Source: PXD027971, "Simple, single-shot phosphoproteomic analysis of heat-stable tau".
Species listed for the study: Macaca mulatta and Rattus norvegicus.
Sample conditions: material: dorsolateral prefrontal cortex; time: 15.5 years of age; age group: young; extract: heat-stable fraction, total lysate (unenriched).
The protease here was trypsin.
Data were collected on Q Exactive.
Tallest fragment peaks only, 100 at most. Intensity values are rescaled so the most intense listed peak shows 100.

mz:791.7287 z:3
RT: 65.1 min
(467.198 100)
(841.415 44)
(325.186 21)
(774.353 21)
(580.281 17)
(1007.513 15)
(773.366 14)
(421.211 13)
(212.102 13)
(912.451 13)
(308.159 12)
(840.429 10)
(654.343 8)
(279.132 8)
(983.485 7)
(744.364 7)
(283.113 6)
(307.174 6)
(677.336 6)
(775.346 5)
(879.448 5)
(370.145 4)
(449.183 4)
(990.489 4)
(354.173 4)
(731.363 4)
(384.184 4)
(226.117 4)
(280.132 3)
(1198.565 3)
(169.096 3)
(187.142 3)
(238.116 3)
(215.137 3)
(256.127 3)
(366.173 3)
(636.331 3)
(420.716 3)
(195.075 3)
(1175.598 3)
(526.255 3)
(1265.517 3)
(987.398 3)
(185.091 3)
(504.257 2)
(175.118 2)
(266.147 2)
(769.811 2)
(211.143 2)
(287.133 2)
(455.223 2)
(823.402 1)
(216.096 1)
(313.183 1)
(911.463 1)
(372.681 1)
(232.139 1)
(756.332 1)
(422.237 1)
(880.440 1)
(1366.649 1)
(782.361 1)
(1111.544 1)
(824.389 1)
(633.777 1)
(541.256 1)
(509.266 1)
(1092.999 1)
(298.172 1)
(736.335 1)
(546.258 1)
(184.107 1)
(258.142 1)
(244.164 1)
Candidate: LPSPTSAPQQPASQAAPPTQGQ[+0.9840]GR
Conf.: 0.55
Alternatives: LPSPTSAPQQPASQAAPPTQ[+0.9840]GQGR 0.40
The fragments leave the site open.
Taxon: Macaca mulatta
Labelled peaks for the first candidate: 175.12 y1 | 211.14 b2 | 232.14 y2 | 238.12 int(SAP-H2O) | 256.13 int(SAP) | 266.15 int(APP) | 287.13 int(ASQ) | 298.17 b3 | 354.17 int(PQQ) | 372.68 y7 2+ | 384.18 int(SAPQ) | 421.21 y8 2+ | 455.22 int(PASQA) | 526.26 int(PASQAA) | 541.26 int(PSPTSA) | 546.26 y5 | 636.33 b7-H2O | 654.34 b7 | 744.36 y7 | 823.40 y8-H2O | 824.39 y8-NH3 | 841.42 y8 | 879.45 b9 | 912.45 y9 | 983.49 y10 | 990.49 b10-NH3 | 1007.51 b10 | 1111.54 y11 | 1175.60 b12 | 1198.57 y12 | 1366.65 y14